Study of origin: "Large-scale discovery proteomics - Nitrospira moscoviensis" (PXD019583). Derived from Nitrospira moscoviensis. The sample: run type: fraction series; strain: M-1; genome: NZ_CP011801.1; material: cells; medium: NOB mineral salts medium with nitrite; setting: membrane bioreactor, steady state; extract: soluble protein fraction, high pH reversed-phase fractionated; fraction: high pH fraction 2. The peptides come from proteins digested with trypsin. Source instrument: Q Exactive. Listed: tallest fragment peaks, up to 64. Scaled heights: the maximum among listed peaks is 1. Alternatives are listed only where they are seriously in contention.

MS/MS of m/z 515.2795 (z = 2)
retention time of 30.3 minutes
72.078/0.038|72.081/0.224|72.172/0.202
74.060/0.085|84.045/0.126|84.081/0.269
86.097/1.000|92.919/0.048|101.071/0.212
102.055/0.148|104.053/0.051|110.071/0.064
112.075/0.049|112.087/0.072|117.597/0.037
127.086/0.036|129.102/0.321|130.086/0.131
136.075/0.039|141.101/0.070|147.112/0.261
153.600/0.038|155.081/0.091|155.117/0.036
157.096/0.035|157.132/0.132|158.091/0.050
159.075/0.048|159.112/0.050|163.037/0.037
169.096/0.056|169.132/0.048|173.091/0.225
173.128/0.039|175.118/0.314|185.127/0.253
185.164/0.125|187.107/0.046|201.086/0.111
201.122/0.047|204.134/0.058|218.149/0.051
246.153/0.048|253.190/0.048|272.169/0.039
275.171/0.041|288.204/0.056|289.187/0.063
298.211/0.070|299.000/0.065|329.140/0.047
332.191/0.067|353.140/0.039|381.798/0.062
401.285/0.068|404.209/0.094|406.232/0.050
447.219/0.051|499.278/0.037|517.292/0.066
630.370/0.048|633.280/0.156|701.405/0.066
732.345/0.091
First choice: AEQALLDAAK [0.99]
Modifications: none
Bond coverage: 8 of 9
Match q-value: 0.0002
From protein: Mechanosensitive ion channel family protein (NITMOv2_4803, A0A0K2GJQ5)
Protein positions: 201-210
Taxon: Nitrospira moscoviensis
Precursor neutral mass: 1028.544 Da
Peaks accounted for: 86.097 -> imm L/I | 129.102 -> y1-18 | 84.081 -> imm K-17 | 147.112 -> y1 | 173.091 -> a2 | 101.071 -> imm Q | 102.055 -> imm E | 130.086 -> y1-17 | 84.045 -> imm E-18 | 201.086 -> b2 | 404.209 -> y4 | 298.211 -> internal ALL | 517.292 -> y5 | 701.405 -> y7 | 289.187 -> y3 | 218.149 -> y2 | 406.232 -> y8-18^2 | 630.370 -> y6 | 201.122 -> y2-17 | 329.140 -> b3 | 499.278 -> y5-18